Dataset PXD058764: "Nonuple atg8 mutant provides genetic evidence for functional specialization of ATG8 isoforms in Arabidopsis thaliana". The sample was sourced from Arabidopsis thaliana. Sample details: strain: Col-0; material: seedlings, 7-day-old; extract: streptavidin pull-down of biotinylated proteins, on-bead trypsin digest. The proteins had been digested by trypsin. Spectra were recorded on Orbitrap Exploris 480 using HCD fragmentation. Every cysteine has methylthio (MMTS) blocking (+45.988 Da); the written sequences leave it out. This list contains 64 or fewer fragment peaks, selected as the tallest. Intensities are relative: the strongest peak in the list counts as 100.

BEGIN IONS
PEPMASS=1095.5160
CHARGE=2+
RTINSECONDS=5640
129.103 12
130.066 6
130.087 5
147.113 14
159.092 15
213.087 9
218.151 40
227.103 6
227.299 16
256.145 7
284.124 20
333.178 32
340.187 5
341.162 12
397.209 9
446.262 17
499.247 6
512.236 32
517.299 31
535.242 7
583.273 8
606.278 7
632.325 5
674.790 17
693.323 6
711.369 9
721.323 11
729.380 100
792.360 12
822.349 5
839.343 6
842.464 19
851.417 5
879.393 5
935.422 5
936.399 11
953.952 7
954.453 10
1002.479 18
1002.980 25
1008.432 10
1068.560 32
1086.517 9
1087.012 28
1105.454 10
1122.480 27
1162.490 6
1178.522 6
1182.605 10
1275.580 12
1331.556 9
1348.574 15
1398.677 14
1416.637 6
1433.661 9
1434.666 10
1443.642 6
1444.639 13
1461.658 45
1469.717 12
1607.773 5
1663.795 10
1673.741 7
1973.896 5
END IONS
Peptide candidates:
* WPGWGHASENPELPDALDAK, probability 99%
Modified residues: none; Formula: C99H140N26O31; Calculated monoisotopic mass: 2189.0178 Da; Precursor mass error: -0.2 ppm; Backbone bonds with an ion: 17 of 19; Measured neutral mass: 2189.017 Da; Residues the ladder does not order: G5-H6, P11-E12
Fragment matches:
y(1)-H2O 129.103
y(1)-NH3 130.087
y(1) 147.113
imm. W 159.092
int(PD) 213.087
y(2) 218.151
int(PE) 227.103
a(2) 256.145
int(PDA) 284.124
y(3) 333.178
int(PEL) 340.187
b(3) 341.162
int(LPDA) 397.209
y(4) 446.262
int(PDALD) 512.236
y(5) 517.299
int(PGWGH) 535.242
int(PDALDA) 583.273
int(PGWGHA) 606.278
y(6) 632.325
b(12) 2+ 674.790
a(6) 693.323
y(7)-H2O 711.369
b(6) 721.323
y(7) 729.380
b(7) 792.360
y(8) 842.464
b(8) 879.393
y(18) 2+ 953.952
y(18) 2+ M+1 954.453
y(19) 2+ 1002.479
y(19) 2+ M+1 1002.980
b(9) 1008.432
y(10) 1068.560
parent-H2O 2+ 1086.517
parent-NH3 2+ 1087.012
b(10)-NH3 1105.454
b(10) 1122.480
y(11) 1182.605
b(12)-NH3 1331.556
b(12) 1348.574
y(13) 1398.677
a(13) 1433.661
a(13) M+1 1434.666
b(13)-H2O 1443.642
b(13)-NH3 1444.639
b(13) 1461.658
y(14) 1469.717
y(16) 1663.795
b(15) 1673.741